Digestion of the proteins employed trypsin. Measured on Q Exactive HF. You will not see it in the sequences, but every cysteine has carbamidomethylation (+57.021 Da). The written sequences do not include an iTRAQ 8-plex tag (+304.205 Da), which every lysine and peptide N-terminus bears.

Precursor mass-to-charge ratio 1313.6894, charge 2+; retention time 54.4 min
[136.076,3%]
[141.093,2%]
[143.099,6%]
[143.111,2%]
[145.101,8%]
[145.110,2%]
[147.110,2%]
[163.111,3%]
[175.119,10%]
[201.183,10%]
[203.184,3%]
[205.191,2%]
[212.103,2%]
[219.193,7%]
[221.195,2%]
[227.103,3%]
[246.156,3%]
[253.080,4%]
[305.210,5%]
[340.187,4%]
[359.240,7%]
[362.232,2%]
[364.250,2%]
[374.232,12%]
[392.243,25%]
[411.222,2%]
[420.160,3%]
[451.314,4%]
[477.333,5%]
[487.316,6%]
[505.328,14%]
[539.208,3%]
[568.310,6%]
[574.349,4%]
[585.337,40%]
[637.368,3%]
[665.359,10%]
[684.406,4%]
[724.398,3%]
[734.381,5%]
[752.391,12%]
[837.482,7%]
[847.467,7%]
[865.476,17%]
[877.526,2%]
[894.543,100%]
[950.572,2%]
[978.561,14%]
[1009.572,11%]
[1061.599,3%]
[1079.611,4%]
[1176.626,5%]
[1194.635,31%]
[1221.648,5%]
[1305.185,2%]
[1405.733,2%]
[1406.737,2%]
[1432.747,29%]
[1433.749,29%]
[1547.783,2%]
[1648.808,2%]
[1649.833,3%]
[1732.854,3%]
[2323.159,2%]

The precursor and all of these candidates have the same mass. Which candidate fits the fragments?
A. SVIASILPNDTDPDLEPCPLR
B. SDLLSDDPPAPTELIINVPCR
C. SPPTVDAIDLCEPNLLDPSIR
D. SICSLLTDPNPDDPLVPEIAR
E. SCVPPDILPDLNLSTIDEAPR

Option D, SICSLLTDPNPDDPLVPEIAR.

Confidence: firm
Peaks accounted for:
y1 175.12
y2 246.16
y3 359.24
y5 585.34
y6 684.41
y8 894.54
y9 1009.57
y11 1221.65
y13 1432.75
y14 1547.78
y15 1648.81
b1 392.24
b2 505.33
b3 665.36
b4 752.39
b5 865.48
b6 978.56
b7 1079.61
b8 1194.64
b10 1405.73
b13 1732.85
y5-NH3 568.31
b2-H2O 487.32
b4-H2O 734.38
b5-H2O 847.47
b7-H2O 1061.60
b8-H2O 1176.63
a1 364.25
a2 477.33
a3 637.37
a4 724.40
a5 837.48
a6 950.57
precursor-NH3++ 1305.19
int(PN) 212.10
int(PE) 227.10
int(PEI) 340.19
int(PEIA) 411.22
int(PNPDD) 539.21
b10 isotope 1406.74
y13 isotope 1433.75